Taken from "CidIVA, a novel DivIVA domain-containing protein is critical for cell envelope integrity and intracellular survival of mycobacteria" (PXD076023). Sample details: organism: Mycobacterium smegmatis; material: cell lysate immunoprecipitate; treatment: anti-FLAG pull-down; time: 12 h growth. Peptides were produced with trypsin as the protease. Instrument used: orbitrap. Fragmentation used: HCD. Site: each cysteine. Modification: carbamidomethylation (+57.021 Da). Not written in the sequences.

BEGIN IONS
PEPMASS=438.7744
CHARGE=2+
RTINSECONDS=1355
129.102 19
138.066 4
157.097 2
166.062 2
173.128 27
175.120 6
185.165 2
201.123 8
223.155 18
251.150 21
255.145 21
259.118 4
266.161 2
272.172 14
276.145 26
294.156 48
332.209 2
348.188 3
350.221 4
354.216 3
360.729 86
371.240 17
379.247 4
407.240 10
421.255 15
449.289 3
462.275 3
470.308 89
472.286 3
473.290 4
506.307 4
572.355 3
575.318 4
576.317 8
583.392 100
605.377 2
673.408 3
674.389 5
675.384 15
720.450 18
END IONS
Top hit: GVHLVVPR
Match probability: 99%
Mods: none
Theoretical neutral mass: 875.5341 Da
Precursor error: +0.1 ppm
Matched intensity: 82%
Measured neutral mass: 875.534 Da
Fragment assignments: 175.120 y1 +R; 272.172 y2 +P; 371.240 y3 +V; 470.308 y4 +V; 583.392 y5 +L; 720.450 y6 +H; 360.729 y6^2; 157.097 b2 +GV; 294.156 b3 +H; 407.240 b4 +L; 506.307 b5 +V; 605.377 b6 +V; 255.145 y2-17; 354.216 y3-17; 276.145 b3-18; 129.102 a2; 266.161 a3; 379.247 a4; 223.155 int HL-28; 251.150 int HL; 350.221 int VHL; 449.289 int VHLV